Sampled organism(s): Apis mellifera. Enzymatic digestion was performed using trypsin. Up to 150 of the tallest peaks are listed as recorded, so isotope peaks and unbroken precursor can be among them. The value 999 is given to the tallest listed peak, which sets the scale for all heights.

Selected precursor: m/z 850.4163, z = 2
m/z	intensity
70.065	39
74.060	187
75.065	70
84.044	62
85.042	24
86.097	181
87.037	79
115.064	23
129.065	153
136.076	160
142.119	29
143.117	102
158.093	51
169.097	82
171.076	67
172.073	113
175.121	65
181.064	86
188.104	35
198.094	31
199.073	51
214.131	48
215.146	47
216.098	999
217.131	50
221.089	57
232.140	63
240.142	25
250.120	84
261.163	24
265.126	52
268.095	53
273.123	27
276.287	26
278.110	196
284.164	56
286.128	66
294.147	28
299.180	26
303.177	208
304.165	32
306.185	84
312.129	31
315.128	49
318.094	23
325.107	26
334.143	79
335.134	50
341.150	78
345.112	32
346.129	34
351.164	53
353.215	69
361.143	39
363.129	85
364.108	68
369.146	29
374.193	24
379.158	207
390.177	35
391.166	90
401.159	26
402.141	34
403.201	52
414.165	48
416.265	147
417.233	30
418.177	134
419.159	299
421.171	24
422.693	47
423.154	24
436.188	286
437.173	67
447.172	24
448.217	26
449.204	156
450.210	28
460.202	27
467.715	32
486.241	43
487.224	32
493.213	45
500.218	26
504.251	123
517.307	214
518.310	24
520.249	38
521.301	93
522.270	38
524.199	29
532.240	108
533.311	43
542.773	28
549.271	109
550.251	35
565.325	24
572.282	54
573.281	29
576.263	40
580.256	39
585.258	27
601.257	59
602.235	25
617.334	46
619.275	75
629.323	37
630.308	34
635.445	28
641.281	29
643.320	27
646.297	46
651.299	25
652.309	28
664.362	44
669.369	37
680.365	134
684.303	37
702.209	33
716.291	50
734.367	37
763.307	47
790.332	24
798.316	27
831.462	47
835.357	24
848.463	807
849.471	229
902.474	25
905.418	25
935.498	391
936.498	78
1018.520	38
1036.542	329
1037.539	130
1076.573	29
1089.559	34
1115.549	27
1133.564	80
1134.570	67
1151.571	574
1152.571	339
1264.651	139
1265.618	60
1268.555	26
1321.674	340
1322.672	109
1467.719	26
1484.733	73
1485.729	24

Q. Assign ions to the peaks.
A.
70.07  immonium P
74.06  a1
86.10  immonium L/I
129.07  internal AG
136.08  immonium Y
158.09  y1-NH3
169.10  internal PA
175.12  y1
188.10  a2
199.07  b2-NH3
214.13  y2-H2O
216.10  b2
221.09  internal YG
232.14  y2
250.12  internal NY-CO
278.11  internal NY
303.18  y3
335.13  internal NYG
351.16  a3
379.16  b3
416.27  y4
418.18  b4-H2O
419.16  b4-NH3
436.19  b4
448.22  internal NYGI
449.20  internal YGID
450.21  internal YGID isotope
517.31  y5
518.31  y5 isotope
532.24  b5-NH3
549.27  b5
617.33  internal PAYTIA
680.37  y6
835.36  b8-NH3
848.46  y8
849.47  y8 isotope
935.50  y9
936.50  y9 isotope
1018.52  y10-H2O
1036.54  y10
1037.54  y10 isotope
1133.56  y11-H2O
1134.57  y11-H2O isotope
1151.57  y11
1152.57  y11 isotope
1264.65  y12
1321.67  y13
1322.67  y13 isotope
1467.72  y14-NH3
1484.73  y14
1485.73  y14 isotope

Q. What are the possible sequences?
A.
1. TNYGIDTSPAYTIAGR, almost certain, 99%

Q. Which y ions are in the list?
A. y1, y2, y3, y4, y5, y6, y8, y9, y10, y11, y12, y13 and y14.